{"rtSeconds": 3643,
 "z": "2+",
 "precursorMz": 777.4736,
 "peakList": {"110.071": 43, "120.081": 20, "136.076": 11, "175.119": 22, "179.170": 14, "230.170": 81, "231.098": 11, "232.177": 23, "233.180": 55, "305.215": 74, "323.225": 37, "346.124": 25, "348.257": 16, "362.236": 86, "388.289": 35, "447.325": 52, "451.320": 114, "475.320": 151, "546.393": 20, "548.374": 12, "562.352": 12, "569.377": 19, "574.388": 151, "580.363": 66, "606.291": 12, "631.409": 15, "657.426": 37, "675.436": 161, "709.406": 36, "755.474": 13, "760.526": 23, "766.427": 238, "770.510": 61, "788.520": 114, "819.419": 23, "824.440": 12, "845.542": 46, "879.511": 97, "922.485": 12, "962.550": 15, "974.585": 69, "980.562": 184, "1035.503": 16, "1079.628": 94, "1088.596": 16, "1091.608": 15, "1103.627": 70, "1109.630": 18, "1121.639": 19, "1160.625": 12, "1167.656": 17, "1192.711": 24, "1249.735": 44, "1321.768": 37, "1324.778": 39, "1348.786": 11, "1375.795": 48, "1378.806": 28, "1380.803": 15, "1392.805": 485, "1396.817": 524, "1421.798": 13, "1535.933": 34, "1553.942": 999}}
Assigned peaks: 451.320 [y1 +K[TMTpro]]; 580.363 [y2 +E]; 709.406 [y3 +E]; 766.427 [y4 +G]; 879.511 [y5 +I]; 980.562 [y6 +T]; 1079.628 [y7 +V]; 1192.711 [y8 +I]; 362.236 [b1 +[TMTpro]-G]; 475.320 [b2 +I]; 574.388 [b3 +V]; 675.436 [b4 +T]; 788.520 [b5 +I]; 845.542 [b6 +G]; 974.585 [b7 +E]; 1103.627 [b8 +E]; 562.352 [y2-H2O]; 962.550 [y6-H2O]; 657.426 [b4-H2O]; 770.510 [b5-H2O]; 447.325 [a2]; 546.393 [a3]; 760.526 [a5]; 1553.942 [precursor]; 305.215 [whole tag]
Putative peptide: [TMTpro]-GIVTIGEEK[TMTpro] [99%]
Mods: a TMTpro tag on the N-terminus and a TMTpro tag on K9
Monoisotopic mass: 1552.9322 Da
Precursor error: +0.3 ppm
Explained intensity: 61%
Backbone bonds with an ion: 8 of 8
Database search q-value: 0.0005
Protein's organism: Rattus norvegicus
Neutral mass: 1552.933 Da
Order not fixed by the main ion series: none

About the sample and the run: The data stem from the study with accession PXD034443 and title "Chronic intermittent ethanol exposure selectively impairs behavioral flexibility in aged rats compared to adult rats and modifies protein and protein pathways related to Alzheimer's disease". The sample material stems from Rattus norvegicus. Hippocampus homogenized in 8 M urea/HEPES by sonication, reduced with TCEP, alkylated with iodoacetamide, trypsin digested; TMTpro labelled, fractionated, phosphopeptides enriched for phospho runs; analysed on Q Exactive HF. Sample conditions: material: hippocampus; time: aged (70 weeks old at start); tmt mix: ethanol gavage and water gavage rats; fraction: 4. Protease for the digest: trypsin. MS/MS acquired on Q Exactive HF.